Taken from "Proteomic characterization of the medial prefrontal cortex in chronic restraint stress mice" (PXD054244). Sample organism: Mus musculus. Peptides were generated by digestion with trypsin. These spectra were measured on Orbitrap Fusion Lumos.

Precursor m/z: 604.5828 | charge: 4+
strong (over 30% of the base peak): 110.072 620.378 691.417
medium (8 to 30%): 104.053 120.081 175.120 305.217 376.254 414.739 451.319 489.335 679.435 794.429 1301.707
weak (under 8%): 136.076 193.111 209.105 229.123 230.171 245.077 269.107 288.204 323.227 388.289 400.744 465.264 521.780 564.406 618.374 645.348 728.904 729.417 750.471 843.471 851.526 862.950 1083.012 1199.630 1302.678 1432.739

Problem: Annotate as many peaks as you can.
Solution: 104.05 (Imm-M), 110.07 (Imm-H), 136.08 (Imm-Y), 175.12 (y_1), 209.11 (int AH), 269.11 (int HM), 305.22 (intact tag), 376.25 (b_1), 414.74 (b_5++), 489.34 (b_2), 521.78 (b_7-H2O++), 620.38 (b_3), 691.42 (b_4), 728.90 (y_9++), 794.43 (y_10++), 862.95 (y_11++)

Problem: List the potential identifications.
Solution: (+304.21)-AIMAHMTVEEIYK(+304.21)DR
ID confidence: very high, 99%

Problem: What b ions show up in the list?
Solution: b1, b2, b3, b4 and b5.

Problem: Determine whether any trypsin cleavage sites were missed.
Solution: Missed after K13; count 1.

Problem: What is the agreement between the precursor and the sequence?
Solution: Calculation gives m/z 604.5810, hence an error of +3.1 ppm.